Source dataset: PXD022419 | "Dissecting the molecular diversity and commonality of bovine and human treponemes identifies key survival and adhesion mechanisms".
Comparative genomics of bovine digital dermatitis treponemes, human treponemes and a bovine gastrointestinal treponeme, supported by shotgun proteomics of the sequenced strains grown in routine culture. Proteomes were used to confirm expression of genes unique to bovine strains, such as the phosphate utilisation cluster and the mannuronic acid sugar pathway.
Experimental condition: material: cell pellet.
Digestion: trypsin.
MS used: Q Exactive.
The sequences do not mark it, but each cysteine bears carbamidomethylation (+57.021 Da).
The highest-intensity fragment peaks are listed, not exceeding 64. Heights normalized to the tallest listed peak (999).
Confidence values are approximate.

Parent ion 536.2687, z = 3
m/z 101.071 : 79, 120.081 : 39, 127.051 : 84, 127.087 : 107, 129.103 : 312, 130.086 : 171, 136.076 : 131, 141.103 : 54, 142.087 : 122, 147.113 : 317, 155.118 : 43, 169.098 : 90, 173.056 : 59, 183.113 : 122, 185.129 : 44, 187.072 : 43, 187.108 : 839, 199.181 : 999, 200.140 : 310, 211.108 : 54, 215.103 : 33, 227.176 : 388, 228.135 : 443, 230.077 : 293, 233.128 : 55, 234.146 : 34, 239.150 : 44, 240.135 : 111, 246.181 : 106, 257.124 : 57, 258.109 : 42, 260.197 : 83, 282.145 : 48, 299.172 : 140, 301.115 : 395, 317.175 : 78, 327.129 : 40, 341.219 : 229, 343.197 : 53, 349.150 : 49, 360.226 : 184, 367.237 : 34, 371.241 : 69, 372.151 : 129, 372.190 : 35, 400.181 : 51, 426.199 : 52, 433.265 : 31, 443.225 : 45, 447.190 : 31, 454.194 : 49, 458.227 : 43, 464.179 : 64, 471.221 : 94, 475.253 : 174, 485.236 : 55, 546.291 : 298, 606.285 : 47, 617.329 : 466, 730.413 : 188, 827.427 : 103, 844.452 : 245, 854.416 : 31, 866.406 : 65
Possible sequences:
#1 GDAGAQKLPYADWSK [0.90]
PTMs: none; Chemical formula: C72H107N19O23; Precursor error: +3.4 ppm; Intensity explained: 19%; From protein: Sulfatase-modifying factor enzyme-like domain-containing protein (HMPREF9195_00702, A0AA87NV59); Measured neutral mass: 1605.784 Da
Ions assigned: 301.115 [b4+] | 147.113 [y1+] | 129.103 [y1-H2O+] | 130.086 [y1-NH3+] | 136.076 [imm. Y] | 372.151 [b5+] | 101.071 [imm. Q] | 866.406 [y7+] | 173.056 [b2+] | 606.285 [y5+] | 234.146 [y2+]
Further peaks fit a co-eluting peptide: LLNLAADNVK (2+), giving 227.176 [b2+] | 246.181 [y2+] | 341.219 [b3+] | 360.226 [y3+] | 475.253 [y4+] | 546.291 [y5+] | 617.329 [y6+] | 730.413 [y7+] | 844.452 [y8+]